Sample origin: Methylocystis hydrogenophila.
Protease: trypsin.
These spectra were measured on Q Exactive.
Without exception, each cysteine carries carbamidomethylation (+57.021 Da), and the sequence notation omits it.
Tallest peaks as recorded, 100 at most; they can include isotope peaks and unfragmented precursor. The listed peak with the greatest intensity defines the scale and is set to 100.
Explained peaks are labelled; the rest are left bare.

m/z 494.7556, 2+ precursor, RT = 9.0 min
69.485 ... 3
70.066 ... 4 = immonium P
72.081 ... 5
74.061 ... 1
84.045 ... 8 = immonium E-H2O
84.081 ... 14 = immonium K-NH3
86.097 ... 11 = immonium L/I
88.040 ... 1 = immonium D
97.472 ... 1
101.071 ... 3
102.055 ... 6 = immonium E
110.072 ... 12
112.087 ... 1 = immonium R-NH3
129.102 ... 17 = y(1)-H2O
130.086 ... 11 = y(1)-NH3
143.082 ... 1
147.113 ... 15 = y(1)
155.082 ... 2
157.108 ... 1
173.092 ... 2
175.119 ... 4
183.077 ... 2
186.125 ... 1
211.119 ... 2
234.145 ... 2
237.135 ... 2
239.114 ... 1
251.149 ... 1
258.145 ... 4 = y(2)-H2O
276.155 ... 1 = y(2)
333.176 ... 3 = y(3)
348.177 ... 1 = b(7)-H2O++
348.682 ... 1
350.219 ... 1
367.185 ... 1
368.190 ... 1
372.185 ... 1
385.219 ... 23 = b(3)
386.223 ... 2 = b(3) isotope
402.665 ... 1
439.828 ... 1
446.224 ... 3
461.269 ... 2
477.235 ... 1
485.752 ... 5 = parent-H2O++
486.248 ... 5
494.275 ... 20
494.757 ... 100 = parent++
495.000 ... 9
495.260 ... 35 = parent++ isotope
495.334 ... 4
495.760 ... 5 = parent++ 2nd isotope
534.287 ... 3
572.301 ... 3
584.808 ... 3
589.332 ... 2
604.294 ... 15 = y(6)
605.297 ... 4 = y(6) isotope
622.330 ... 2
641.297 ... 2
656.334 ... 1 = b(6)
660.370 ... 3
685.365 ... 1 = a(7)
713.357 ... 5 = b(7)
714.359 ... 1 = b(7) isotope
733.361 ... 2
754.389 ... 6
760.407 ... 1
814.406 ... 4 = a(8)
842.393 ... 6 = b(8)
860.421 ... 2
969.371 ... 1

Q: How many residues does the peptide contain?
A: A total of 9 residues.

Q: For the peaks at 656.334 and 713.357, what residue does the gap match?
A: A difference of 57.023 is observed; it matches glycine (G), residue mass 57.021.

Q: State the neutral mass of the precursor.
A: 987.497 Da [(m/z − 1.00728) × 2].

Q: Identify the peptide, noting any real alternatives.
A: RIDPSSGEK - 0.95

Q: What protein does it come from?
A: AI-2E family transporter (F7D13_13315, A0ABX6EJR0, Methylocystis rosea), residues 203 to 211 (other genes whose proteins hold it: 1).

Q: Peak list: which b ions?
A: b3, b6, b7 and b8.